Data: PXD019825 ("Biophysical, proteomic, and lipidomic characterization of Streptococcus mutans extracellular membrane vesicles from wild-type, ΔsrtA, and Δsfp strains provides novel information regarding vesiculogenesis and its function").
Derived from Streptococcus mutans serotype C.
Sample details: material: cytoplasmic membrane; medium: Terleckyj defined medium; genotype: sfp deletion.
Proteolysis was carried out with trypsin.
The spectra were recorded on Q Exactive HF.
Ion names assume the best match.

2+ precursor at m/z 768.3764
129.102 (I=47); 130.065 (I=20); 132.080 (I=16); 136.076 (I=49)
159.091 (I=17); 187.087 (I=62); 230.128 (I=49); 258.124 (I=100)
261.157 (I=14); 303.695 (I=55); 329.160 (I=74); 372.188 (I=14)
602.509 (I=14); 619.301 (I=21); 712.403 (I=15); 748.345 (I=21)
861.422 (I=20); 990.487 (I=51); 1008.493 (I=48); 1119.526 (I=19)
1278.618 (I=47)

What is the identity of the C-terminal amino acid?
K, that is, lysine.

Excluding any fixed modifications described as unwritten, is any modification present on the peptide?
Modifications to report: none.

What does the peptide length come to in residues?
Residue count: 13.

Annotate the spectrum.
261.16 y2, 619.30 y5, 748.35 y6, 861.42 y7, 1008.49 y8, 1278.62 y11, 258.12 b2, 329.16 b3, 129.10 y1-H2O, 372.19 y3-NH3, 990.49 y8-H2O, 1119.53 y9-NH3, 230.13 a2, 159.09 imm(W)

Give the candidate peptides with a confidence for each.
AWAAQFIETEQNK [confident]

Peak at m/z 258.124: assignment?
The annotation at m/z 258.124 is b2, which stands for the first 2 residues (AW), charge 1+.

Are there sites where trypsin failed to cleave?
Missed cleavages: none.